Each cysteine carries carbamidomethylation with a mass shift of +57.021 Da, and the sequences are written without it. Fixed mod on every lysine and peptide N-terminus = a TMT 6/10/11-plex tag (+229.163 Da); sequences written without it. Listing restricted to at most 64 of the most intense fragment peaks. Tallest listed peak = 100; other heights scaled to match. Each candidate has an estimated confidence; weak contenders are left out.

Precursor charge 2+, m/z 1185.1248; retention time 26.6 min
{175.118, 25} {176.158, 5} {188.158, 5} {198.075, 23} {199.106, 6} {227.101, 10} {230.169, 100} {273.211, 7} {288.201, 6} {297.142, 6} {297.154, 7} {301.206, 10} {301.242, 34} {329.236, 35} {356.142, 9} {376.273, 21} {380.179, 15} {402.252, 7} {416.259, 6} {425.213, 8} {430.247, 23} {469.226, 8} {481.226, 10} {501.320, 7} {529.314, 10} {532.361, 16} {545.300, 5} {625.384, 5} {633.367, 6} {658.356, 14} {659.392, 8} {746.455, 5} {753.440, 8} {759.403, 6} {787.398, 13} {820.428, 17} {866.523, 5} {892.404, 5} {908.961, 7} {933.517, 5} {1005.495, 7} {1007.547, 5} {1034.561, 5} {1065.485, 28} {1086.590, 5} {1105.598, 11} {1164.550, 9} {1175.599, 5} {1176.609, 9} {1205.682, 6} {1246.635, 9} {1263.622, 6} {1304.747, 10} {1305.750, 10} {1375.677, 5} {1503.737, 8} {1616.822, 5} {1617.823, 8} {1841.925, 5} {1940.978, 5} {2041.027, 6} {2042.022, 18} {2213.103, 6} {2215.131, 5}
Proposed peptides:
1. VPAQQLQEAGILSMEELQR, almost certain, 99%
Modifications: only the fixed ones
Error: -11.5 ppm
Share of listed intensity explained: 42%
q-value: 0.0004
Marked peaks:
  175.118 y1 +R
  416.259 y3 +LQ
  545.300 y4 +E
  892.404 y7 +SME
  1005.495 y8 +L
  1175.599 y10 +GI
  1246.635 y11 +A
  1375.677 y12 +E
  1503.737 y13 +Q
  1616.822 y14 +L
  2041.027 y18
  329.236 b1 +V
  625.384 b4 +PAQ
  753.440 b5 +Q
  866.523 b6 +L
  301.242 a1
  1176.609 precursor-NH3++
  297.154 internal-PAQ
  425.213 internal-PAQQ
  230.169 tag ion
  1617.823 y14 13C
Probable second peptide in the scan: AEVEEYDVVVSTVSPTFIR, 2+, precursor 1185.12. Ions: y2 288.201, b2 430.247, b3 529.314, y5 633.367, b4 658.356, b5 787.398, y9 1007.547, b7 1065.485, b8 1164.550, y11 1205.682, b9 1263.622, y12 1304.747

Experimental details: Proteins were cut into peptides with trypsin. The method of fragmentation was HCD.